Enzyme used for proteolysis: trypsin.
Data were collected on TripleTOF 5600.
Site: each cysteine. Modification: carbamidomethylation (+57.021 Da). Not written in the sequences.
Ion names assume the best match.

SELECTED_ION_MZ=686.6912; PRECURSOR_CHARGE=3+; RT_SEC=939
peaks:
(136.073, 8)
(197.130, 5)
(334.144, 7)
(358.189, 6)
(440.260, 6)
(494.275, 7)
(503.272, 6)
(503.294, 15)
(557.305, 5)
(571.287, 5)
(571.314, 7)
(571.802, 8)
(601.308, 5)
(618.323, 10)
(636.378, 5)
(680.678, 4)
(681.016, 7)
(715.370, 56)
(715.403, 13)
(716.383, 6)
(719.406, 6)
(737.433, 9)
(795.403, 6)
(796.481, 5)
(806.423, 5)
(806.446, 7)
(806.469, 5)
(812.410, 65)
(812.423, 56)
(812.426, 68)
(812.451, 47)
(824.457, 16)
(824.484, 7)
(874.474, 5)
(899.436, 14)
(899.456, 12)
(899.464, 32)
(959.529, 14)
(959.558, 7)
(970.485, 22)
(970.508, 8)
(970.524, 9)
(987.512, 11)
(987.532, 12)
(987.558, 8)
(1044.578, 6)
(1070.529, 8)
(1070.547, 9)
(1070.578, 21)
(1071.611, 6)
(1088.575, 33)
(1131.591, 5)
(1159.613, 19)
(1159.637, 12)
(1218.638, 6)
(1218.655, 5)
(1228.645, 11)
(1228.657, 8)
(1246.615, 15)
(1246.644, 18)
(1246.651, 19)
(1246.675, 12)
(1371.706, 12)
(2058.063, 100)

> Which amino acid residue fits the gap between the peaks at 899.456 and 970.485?
The difference is 71.029, which corresponds to alanine (A), residue mass 71.037.

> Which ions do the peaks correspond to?
136.073 = imm Y, 197.130 = b2, 358.189 = y6²⁺, 440.260 = b4, 494.275 = b9²⁺, 503.294 = y4, 571.314 = b11-H2O²⁺, 571.802 = b11-NH3²⁺, 618.323 = y5, 636.378 = b6, 680.678 = precursor-H2O³⁺, 681.016 = precursor-NH3³⁺, 715.370 = y6, 719.406 = b7-H2O, 737.433 = b7, 795.403 = y7-NH3, 806.446 = b8-H2O, 812.426 = y7, 824.457 = b8, 899.456 = y8, 959.529 = a9, 970.485 = y9, 970.508 = b9-NH3, 987.532 = b9, 1070.578 = b10-H2O, 1088.575 = b10, 1159.613 = b11, 1218.655 = a12, 1228.645 = b12-H2O, 1246.644 = b12, 2058.063 = precursor

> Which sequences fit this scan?
PVSRPVTSYTASPPDNTIR
Reliability: 99%
Other possibilities: none close

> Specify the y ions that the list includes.
y4, y5, y6, y7, y8 and y9.